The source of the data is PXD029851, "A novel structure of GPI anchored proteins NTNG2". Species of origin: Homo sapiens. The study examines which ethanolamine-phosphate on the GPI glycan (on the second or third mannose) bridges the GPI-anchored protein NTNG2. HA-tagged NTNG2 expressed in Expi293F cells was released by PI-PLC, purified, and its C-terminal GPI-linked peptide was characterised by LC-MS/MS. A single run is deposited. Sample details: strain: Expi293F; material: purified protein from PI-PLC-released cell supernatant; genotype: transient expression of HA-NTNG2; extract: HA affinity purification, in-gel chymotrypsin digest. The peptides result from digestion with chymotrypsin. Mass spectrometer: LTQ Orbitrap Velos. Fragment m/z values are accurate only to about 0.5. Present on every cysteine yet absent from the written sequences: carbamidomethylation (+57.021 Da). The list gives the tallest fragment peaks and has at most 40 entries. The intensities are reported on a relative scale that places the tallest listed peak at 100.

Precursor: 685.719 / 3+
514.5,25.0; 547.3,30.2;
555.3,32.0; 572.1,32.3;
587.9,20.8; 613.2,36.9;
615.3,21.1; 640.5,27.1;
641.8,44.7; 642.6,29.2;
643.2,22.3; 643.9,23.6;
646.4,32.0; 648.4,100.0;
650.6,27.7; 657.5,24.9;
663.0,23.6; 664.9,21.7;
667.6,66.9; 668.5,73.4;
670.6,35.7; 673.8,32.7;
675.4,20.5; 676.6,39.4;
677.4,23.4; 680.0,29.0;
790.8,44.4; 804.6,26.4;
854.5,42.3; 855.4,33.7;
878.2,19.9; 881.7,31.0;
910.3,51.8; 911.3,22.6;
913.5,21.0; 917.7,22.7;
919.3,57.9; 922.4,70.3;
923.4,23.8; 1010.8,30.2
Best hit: [Acetyl]-AVAVRTLQEQLEKAKESL
P(correct): 0.99
Could also be: none close
Monoisotopic mass: 2054.1372 Da | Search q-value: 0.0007 | Measured neutral mass: 2054.135 Da | Residues the ladder does not order: A3-T6, L7-Q8, S17-L18
Peak annotations: y5 547.3 | y6 675.4 | y7 804.6 | y8 917.7 | y10(2+) 587.9 | y16(2+) 922.4 | y16(3+) 615.3 | y17(3+) 648.4 | b6 640.5 | b8 881.7 | b9 1010.8 | b14(2+) 790.8 | b15(2+) 854.5 | b16(2+) 919.3 | y9-H2O(2+) 514.5 | prec-H2O(3+) 680.0